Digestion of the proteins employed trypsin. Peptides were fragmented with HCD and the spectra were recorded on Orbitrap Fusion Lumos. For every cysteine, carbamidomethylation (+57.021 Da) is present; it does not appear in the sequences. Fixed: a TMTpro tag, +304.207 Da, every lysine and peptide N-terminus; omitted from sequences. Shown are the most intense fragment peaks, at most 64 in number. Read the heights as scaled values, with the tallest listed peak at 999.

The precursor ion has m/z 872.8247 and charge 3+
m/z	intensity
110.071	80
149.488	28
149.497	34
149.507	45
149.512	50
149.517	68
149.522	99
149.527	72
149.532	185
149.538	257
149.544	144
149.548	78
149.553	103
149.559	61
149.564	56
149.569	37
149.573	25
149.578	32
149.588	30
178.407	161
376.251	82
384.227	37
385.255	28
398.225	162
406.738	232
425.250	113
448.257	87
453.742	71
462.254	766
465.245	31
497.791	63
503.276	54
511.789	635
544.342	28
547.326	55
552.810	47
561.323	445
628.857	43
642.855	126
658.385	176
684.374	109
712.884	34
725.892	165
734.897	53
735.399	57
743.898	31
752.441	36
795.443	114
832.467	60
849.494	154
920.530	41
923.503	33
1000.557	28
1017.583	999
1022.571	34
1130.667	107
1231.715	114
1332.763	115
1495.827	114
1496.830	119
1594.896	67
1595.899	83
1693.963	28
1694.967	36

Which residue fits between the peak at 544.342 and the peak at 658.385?
For a gap of 114.043, the match is asparagine (N), with residue mass 114.043.

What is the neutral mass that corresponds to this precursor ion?
Using (m/z − 1.00728) × 3, the mass is 2615.452 Da.

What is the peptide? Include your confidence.
APANHQVVYTTLPAPPAQAPLR 0.99

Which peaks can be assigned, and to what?
110.07 = imm. H; 376.25 = b1; 385.26 = y3; 398.23 = b5^2+; 425.25 = y8^2+; 453.74 = b6-NH3^2+; 462.25 = b6^2+; 465.25 = internal-PPAQA; 503.28 = b7-NH3^2+; 511.79 = b7^2+; 544.34 = b3; 552.81 = b8-NH3^2+; 561.32 = b8^2+; 642.86 = b9^2+; 658.39 = b4; 684.37 = b10-H2O^2+; 734.90 = b11-H2O^2+; 735.40 = b11-H2O^2+ 13C; 743.90 = b11^2+; 752.44 = y7; 795.44 = b5; 832.47 = y8-NH3; 849.49 = y8; 920.53 = y9; 923.50 = b6; 1000.56 = y10-NH3; 1017.58 = y10; 1022.57 = b7; 1130.67 = y11; 1231.72 = y12; 1332.76 = y13; 1495.83 = y14; 1496.83 = y14 13C; 1594.90 = y15; 1595.90 = y15 13C; 1693.96 = y16; 1694.97 = y16 13C

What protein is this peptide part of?
Activating transcription factor 7-interacting protein 1 (ATF7IP, Q6VMQ6), residues 1056 to 1077.

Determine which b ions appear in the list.
b1, b3, b4, b5, b6, b7, b8, b9 and b11.